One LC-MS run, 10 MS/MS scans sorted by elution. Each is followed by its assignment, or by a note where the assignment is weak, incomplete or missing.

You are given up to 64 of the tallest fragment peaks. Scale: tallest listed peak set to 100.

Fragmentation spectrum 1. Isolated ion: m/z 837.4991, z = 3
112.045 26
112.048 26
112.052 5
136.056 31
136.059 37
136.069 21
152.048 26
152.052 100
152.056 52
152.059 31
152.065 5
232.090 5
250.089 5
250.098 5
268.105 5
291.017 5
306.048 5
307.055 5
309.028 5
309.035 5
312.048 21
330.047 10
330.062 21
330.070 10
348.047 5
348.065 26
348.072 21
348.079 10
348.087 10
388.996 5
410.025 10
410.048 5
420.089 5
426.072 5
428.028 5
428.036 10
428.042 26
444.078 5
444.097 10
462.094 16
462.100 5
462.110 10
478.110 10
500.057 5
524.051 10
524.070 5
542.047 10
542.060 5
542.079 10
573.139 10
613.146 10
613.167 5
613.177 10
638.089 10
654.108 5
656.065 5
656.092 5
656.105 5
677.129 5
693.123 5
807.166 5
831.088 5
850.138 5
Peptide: no peptide assigned
Observed mass: 2509.475 Da

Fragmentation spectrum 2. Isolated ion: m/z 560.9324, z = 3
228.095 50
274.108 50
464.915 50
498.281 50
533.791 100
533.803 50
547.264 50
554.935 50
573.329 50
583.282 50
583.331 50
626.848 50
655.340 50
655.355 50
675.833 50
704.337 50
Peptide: DGTGSVAS(+79.97)PTRPTAAGR
Chance of being right: 65%
Runners-up: DGTGSVASPTRPT(+79.97)AAGR, probability 15%; DGTGSVASPT(+79.97)RPTAAGR, probability 10%
Observed mass: 1679.775 Da
Fragment assignments, assuming the first:
mz,ion
547.264,y10^2
675.833,y13^2
704.337,y14^2
274.108,b3
498.281,y10-H3PO4^2
533.791,y11-H3PO4^2
583.331,y12-H3PO4^2
626.848,y13-H3PO4^2
655.355,y14-H3PO4^2
554.935,parent-H2O^3

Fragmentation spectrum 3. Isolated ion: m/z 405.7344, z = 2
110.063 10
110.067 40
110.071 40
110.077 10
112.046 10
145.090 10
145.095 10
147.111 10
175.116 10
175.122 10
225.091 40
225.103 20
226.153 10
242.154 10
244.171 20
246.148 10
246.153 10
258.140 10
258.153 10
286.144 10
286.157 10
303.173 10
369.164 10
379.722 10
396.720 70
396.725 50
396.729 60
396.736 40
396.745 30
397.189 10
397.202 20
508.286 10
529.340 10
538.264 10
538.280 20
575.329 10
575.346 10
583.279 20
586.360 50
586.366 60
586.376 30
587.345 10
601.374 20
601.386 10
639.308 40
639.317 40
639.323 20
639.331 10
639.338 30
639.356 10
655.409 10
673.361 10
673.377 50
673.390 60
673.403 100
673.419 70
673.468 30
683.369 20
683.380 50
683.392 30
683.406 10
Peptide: HSGLLQR
Chance of being right: 75%
Runners-up: anything else, probability 25%
Observed mass: 809.454 Da
Fragment assignments:
mz,ion
175.116,y1
303.173,y2
529.340,y4
586.366,y5
673.403,y6
508.286,b5
286.144,y2-NH3
396.725,parent-H2O^2
110.071,Imm-H

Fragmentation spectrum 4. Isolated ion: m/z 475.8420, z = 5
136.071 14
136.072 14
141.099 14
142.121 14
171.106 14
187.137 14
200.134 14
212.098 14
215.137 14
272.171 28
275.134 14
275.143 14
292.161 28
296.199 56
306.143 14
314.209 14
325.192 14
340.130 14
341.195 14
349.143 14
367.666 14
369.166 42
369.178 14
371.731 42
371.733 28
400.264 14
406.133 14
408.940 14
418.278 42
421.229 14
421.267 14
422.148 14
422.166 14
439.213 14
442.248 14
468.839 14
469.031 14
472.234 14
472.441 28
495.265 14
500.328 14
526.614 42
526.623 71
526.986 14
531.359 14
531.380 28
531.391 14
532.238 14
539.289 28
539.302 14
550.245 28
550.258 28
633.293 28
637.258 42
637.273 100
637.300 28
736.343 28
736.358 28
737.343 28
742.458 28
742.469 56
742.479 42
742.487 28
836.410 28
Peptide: no confident match
Observed mass: 2374.174 Da

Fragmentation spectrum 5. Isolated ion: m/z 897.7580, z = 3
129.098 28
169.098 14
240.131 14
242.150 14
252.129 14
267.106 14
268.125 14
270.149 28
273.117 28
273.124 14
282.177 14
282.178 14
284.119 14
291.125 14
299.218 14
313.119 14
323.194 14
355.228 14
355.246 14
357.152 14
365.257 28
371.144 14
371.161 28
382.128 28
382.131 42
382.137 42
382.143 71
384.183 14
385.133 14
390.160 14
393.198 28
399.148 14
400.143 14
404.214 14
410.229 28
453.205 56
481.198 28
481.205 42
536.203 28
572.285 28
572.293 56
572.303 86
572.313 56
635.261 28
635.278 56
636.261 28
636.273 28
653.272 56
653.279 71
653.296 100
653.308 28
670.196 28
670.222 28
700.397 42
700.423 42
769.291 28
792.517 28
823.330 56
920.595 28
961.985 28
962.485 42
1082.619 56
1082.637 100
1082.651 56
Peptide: ATSS(+79.97)QDVPASDDGPGGSPTALKPALQGS
Chance of being right: 35%
Runners-up: ATS(+79.97)SQDVPASDDGPGGSPTALKPALQGS, probability 25%; AT(+79.97)SSQDVPASDDGPGGSPTALKPALQGS, probability 15%; ATSSQDVPASDDGPGGS(+79.97)PTALKPALQGS, probability 10%; anything else, probability 15%
Observed mass: 2690.252 Da
Fragment assignments, assuming the first:
mz,ion
291.125,y3
404.214,y4
572.303,y6
700.397,y7
1082.619,y11
961.985,y21^2
670.196,b6
769.291,b7
273.117,y3-H2O
962.485,y21^2 13C

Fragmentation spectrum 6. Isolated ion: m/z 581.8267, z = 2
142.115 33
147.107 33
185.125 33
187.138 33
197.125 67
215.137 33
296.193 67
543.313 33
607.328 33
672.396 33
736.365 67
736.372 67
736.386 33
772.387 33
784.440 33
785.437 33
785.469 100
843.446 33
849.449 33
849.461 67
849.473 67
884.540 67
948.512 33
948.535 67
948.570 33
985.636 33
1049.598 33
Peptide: no reliable match
Observed mass: 1161.639 Da

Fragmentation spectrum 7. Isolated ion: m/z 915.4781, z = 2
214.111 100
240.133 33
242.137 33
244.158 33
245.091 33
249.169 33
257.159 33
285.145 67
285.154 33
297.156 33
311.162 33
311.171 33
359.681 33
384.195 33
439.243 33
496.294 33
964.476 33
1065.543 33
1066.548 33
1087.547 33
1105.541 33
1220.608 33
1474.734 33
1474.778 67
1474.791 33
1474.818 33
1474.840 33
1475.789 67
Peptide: no confident match
Observed mass: 1828.942 Da

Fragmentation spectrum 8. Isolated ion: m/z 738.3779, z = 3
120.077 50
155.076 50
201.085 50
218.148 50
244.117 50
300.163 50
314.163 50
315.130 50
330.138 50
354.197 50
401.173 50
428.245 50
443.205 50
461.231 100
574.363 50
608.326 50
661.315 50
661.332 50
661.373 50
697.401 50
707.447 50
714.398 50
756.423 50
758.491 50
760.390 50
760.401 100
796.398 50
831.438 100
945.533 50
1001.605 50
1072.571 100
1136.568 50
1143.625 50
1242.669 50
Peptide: EALEAEAQEVAQLAVEANEAK
Chance of being right: 85%
Runners-up: anything else, probability 15%
Formula: C93H153N25O37; Observed mass: 2212.112 Da
Fragment assignments:
mz,ion
218.148,y2
461.231,y4
661.315,y6
760.390,y7
1072.571,y10
1242.669,y12
201.085,b2
315.130,int(EAN)

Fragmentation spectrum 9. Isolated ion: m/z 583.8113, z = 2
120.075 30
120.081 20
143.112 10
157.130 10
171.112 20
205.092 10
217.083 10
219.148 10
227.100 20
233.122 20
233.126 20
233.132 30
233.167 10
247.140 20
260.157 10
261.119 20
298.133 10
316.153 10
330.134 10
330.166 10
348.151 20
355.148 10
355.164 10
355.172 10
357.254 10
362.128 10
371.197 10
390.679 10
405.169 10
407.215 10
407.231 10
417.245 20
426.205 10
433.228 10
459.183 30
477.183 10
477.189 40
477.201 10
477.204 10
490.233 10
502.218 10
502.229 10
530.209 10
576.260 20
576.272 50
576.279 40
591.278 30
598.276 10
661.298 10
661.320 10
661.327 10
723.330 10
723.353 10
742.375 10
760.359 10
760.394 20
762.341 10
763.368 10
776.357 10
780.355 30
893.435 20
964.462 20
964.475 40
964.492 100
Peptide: none found
Observed mass: 1165.608 Da

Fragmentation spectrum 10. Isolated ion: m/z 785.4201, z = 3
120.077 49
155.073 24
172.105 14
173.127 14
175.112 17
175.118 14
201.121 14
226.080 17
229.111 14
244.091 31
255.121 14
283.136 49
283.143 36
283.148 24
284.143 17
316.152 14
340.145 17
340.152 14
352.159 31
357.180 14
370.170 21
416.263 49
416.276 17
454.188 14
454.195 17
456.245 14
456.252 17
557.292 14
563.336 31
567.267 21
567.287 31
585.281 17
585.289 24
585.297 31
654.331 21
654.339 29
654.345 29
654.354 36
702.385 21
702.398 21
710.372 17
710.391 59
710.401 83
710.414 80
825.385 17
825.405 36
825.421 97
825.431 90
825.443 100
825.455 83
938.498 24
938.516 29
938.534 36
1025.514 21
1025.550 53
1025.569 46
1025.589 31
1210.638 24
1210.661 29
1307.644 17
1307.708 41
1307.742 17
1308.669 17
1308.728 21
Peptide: unknown
Observed mass: 2353.238 Da

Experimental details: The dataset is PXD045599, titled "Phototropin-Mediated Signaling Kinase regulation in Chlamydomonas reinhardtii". The sample was taken from Chlamydomonas reinhardtii. Protease used: trypsin. Spectra were acquired on TripleTOF 5600.